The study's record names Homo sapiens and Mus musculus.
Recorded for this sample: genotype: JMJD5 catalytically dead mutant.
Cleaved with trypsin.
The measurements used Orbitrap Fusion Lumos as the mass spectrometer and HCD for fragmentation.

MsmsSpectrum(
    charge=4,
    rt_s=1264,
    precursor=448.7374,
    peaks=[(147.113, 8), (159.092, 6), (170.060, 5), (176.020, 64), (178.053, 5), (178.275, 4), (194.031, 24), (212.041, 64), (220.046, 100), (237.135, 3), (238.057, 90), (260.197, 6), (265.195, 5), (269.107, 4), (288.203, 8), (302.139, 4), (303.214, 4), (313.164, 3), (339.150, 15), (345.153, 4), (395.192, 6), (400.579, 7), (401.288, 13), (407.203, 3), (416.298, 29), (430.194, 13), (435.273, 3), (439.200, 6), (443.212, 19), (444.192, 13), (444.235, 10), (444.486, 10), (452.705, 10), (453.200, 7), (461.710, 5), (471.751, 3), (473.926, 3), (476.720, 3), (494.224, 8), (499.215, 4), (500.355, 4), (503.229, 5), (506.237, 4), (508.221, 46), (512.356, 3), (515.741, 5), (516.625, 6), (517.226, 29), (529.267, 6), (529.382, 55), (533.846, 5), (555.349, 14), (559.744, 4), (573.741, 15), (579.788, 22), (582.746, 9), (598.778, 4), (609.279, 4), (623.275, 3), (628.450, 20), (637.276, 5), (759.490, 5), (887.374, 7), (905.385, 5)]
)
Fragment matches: y1 at 147.11, y2 at 303.21, y3 at 416.30, y4 at 529.38, y4^2 at 265.20, y5 at 628.45, y6 at 759.49, y12^3 at 516.63, b7 at 905.39, b7^2 at 453.20, b8^2 at 517.23, b8^3 at 345.15, b9^2 at 582.75, y4-NH3 at 512.36, b7-H2O at 887.37, b7-H2O^2 at 444.19, b8-H2O^2 at 508.22, b9-H2O^2 at 573.74, b10-H2O^2 at 623.28, prec-H2O^4 at 444.24, prec-NH3^4 at 444.49
Suggested sequence: EDHERTHQMVLLRK
Conf.: 99%
Mods: none | Formula: C75H126N26O23S | Precursor mass error: -0.3 ppm | Explained intensity: 33% | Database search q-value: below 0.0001 | Protein: Nuclear pore complex protein Nup107 (NUP107, P57740) | Measured neutral mass: 1790.920 Da